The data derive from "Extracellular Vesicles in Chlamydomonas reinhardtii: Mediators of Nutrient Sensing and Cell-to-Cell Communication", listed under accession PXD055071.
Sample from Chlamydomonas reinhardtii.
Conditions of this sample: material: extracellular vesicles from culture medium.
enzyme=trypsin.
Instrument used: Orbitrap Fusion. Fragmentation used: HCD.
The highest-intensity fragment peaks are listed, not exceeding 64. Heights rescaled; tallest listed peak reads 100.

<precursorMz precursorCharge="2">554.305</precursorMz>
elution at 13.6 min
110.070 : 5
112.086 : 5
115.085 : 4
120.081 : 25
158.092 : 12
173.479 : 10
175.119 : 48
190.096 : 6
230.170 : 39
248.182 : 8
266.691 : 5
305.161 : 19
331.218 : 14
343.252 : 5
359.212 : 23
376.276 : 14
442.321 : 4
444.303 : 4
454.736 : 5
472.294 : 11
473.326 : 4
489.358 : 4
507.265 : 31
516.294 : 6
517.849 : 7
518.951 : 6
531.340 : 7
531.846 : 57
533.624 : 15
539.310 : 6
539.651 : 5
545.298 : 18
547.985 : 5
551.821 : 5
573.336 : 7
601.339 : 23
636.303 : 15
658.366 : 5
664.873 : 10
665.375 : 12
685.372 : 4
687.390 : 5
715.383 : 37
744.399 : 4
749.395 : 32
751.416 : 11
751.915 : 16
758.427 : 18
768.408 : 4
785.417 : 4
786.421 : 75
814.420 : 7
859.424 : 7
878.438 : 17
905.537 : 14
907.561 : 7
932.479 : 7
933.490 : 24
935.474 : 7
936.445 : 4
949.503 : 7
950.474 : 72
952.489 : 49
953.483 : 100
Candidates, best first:
1. (+229.16)-EIEGGAFR - 99%
Elemental formula: C46[13C]4H79N12[15N]O15; Share of listed intensity explained: 47%; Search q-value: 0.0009; Protein: VHS domain-containing protein (CHLRE_06g302600v5, A0A2K3DR27); Protein's organism: Chlamydomonas reinhardtii; Residues the ladder does not order: none
Interpreted peaks:
110.070 : 5 <n/a>
112.086 : 5 <imm. R-NH3>
115.085 : 4 <n/a>
120.081 : 25 <imm. F>
158.092 : 12 <y1-NH3>
173.479 : 10 <n/a>
175.119 : 48 <y1>
190.096 : 6 <n/a>
230.170 : 39 <whole tag>
248.182 : 8 <n/a>
266.691 : 5 <n/a>
305.161 : 19 <y2-NH3>
331.218 : 14 <a1>
343.252 : 5 <n/a>
359.212 : 23 <b1>
376.276 : 14 <n/a>
442.321 : 4 <n/a>
444.303 : 4 <a2>
454.736 : 5 <n/a>
472.294 : 11 <b2>
473.326 : 4 <n/a>
489.358 : 4 <n/a>
507.265 : 31 <y5>
516.294 : 6 <n/a>
517.849 : 7 <n/a>
518.951 : 6 <n/a>
531.340 : 7 <n/a>
531.846 : 57 <n/a>
533.624 : 15 <n/a>
539.310 : 6 <n/a>
539.651 : 5 <n/a>
545.298 : 18 <parent-H2O(2+)>
547.985 : 5 <n/a>
551.821 : 5 <n/a>
573.336 : 7 <n/a>
601.339 : 23 <b3>
636.303 : 15 <y6>
658.366 : 5 <b4>
664.873 : 10 <n/a>
665.375 : 12 <n/a>
685.372 : 4 <n/a>
687.390 : 5 <a5>
715.383 : 37 <b5>
744.399 : 4 <n/a>
749.395 : 32 <y7>
751.416 : 11 <n/a>
751.915 : 16 <n/a>
758.427 : 18 <a6>
768.408 : 4 <b6-H2O>
785.417 : 4 <n/a>
786.421 : 75 <b6>
814.420 : 7 <n/a>
859.424 : 7 <n/a>
878.438 : 17 <n/a>
905.537 : 14 <n/a>
907.561 : 7 <n/a>
932.479 : 7 <n/a>
933.490 : 24 <b7>
935.474 : 7 <n/a>
936.445 : 4 <n/a>
949.503 : 7 <n/a>
950.474 : 72 <n/a>
952.489 : 49 <n/a>
953.483 : 100 <n/a>